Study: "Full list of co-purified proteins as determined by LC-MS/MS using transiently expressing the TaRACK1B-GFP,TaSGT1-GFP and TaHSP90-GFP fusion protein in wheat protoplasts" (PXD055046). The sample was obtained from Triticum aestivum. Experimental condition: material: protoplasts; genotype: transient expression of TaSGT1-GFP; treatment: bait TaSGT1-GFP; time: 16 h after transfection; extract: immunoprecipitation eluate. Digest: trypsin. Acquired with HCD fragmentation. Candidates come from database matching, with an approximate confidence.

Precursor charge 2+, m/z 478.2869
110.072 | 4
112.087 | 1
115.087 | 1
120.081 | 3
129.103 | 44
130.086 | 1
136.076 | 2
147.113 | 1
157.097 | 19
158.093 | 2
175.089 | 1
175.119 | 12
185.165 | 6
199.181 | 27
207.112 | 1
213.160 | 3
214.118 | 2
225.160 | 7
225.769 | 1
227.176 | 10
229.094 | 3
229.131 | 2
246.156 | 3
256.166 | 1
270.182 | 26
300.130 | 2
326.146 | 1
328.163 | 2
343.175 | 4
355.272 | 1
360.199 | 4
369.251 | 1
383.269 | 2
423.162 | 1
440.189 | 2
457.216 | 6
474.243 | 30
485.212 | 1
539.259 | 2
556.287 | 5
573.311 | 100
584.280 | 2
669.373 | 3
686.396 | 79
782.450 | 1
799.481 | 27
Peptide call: GVIIVNNAR (prob. 50%); else GVLIVNNAR (prob. 50%)
The sequence fits with Ile and with Leu.
Peak annotations (top candidate): imm. R-NH3 112.09; a2 129.10; b2 157.10; y1-NH3 158.09; y1 175.12; int(VI-CO) 185.17; int(II-CO) 199.18; int(VI) 213.16; int(VN) 214.12; int(II) 227.18; int(NN) 229.09; y2-NH3 229.13; y2 246.16; b3 270.18; int(NNA) 300.13; int(VNN) 328.16; y3-NH3 343.18; a4 355.27; y3 360.20; b4 383.27; y4-NH3 457.22; y4 474.24; y5-NH3 556.29; y5 573.31; y6-NH3 669.37; y6 686.40; y7-NH3 782.45; y7 799.48